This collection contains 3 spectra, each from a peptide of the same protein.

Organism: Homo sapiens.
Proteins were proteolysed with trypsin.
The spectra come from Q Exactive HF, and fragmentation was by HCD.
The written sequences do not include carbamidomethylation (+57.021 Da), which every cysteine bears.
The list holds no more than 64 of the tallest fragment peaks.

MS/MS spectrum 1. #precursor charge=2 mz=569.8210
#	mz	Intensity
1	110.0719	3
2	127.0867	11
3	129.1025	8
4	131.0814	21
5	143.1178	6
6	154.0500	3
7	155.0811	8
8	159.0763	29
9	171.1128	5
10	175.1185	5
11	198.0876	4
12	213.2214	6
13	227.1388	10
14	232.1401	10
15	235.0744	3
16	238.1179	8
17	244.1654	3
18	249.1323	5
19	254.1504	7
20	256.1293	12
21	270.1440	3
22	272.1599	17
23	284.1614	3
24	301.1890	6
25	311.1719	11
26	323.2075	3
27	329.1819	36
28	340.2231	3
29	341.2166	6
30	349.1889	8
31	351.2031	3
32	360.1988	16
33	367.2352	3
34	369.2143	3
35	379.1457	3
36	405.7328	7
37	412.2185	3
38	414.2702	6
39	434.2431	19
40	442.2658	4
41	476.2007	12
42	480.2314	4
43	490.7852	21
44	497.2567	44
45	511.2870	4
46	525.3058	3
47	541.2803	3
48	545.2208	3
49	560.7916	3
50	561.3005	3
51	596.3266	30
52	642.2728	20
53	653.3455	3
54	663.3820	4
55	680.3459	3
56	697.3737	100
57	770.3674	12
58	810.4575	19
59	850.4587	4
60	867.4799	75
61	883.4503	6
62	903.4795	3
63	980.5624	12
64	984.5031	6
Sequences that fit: {"SALGITVHQGR": "99%"}
Peaks accounted for: 175.1185 is y1+ +R, 232.1401 is y2+ +G, 360.1988 is y3+ +Q, 497.2567 is y4+ +H, 596.3266 is y5+ +V, 697.3737 is y6+ +T, 349.1889 is y6++, 810.4575 is y7+ +I, 405.7328 is y7++, 867.4799 is y8+ +G, 434.2431 is y8++, 980.5624 is y9+ +L, 490.7852 is y9++, 159.0763 is b2+ +SA, 272.1599 is b3+ +L, 329.1819 is b4+ +G, 442.2658 is b5+ +I, 480.2314 is y4-NH3+, 680.3459 is y6-NH3+, 850.4587 is y8-NH3+, 254.1504 is b3-H2O+, 311.1719 is b4-H2O+, 525.3058 is b6-H2O+, 131.0814 is a2+, 244.1654 is a3+, 301.1890 is a4+, 414.2702 is a5+, 561.3005 is p-NH3++, 143.1178 is internal LG-CO, 171.1128 is internal LG, 110.0719 is H immonium

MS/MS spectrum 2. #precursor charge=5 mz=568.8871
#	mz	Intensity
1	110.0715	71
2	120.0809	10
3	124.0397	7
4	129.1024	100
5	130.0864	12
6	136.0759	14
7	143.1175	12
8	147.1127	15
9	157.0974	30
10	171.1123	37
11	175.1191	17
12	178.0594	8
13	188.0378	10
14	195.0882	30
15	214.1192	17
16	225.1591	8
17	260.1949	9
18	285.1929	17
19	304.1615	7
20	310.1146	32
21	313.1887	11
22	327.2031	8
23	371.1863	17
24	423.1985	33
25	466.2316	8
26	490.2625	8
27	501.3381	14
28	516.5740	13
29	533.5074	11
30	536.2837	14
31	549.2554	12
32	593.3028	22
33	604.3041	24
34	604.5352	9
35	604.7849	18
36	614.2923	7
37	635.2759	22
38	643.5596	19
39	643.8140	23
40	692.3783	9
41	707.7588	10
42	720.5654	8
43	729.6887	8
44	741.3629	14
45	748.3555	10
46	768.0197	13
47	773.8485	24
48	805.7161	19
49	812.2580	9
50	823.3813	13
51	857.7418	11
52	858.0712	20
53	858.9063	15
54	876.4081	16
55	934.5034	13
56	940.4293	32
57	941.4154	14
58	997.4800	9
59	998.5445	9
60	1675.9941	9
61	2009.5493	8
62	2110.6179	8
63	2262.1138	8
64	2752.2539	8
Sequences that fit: {"IGVGVIDGHIYAVGGSHGCIHHNSVER": "99%"}
Peaks accounted for: 175.1191 is y1+ +R, 304.1615 is y2+ +E, 490.2625 is y4+ +SV, 604.3041 is y5+ +N, 741.3629 is y6+ +H, 371.1863 is y6++, 604.7849 is y10++, 773.8485 is y14++, 823.3813 is y15++ +V, 549.2554 is y15+++, 858.9063 is y16++ +A, 940.4293 is y17++ +Y, 729.6887 is y20+++ +GHI, 768.0197 is y21+++ +D, 805.7161 is y22+++ +I, 857.7418 is y24+++ +GV, 171.1123 is b2+ +IG, 327.2031 is b4+ +VG, 143.1175 is a2+, 214.1192 is internal GVG, 310.1146 is internal DGH, 313.1887 is internal GVGV, 423.1985 is internal IDGH, 110.0715 is H immonium, 136.0759 is Y immonium, 858.0712 is y24+++ isotope

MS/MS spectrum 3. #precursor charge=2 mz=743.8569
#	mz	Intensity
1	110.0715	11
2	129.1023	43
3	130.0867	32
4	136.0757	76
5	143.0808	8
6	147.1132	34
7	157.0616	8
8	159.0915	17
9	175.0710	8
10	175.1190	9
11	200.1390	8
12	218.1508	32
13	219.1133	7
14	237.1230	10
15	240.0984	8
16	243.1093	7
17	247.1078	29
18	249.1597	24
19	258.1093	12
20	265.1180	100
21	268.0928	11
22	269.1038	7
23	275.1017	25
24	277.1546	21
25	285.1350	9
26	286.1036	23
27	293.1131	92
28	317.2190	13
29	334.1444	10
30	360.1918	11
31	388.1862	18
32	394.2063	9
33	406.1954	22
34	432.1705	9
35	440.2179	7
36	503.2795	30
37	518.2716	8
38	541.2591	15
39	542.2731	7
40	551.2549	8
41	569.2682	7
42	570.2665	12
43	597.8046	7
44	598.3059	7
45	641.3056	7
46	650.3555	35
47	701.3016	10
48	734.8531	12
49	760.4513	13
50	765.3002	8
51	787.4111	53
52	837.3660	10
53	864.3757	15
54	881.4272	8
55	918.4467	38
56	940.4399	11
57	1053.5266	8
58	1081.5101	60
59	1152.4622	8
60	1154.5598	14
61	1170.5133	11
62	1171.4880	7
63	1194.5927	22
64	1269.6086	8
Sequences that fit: {"EYIYMHFGEVAK": "99%"}
Peaks accounted for: 147.1132 is y1+ +K, 218.1508 is y2+ +A, 317.2190 is y3+ +V, 503.2795 is y5+ +GE, 650.3555 is y6+ +F, 787.4111 is y7+ +H, 394.2063 is y7++, 918.4467 is y8+ +M, 1081.5101 is y9+ +Y, 541.2591 is y9++, 1194.5927 is y10+ +I, 597.8046 is y10++, 293.1131 is b2+ +EY, 406.1954 is b3+ +I, 569.2682 is b4+ +Y, 837.3660 is b6+ +MH, 1170.5133 is b9+ +FGE, 129.1023 is y1-H2O+, 130.0867 is y1-NH3+, 200.1390 is y2-H2O+, 275.1017 is b2-H2O+, 388.1862 is b3-H2O+, 551.2549 is b4-H2O+, 1152.4622 is b9-H2O+, 265.1180 is a2+, 734.8531 is p-H2O++, 249.1597 is internal YI-CO, 277.1546 is internal YI, 285.1350 is internal HF, 432.1705 is internal YMH, 440.2179 is internal YIY, 110.0715 is H immonium, 136.0757 is Y immonium, 598.3059 is y10++ isotope

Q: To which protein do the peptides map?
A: Kelch-like ECH-associated protein 1 (KEAP1, Q14145).

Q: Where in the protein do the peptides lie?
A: EYIYMHFGEVAK (205-216), IGVGVIDGHIYAVGGSHGCIHHNSVER (416-442), SALGITVHQGR (555-565).

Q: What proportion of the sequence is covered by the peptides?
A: The peptides cover 50 of the 624 residues, i.e. 8%.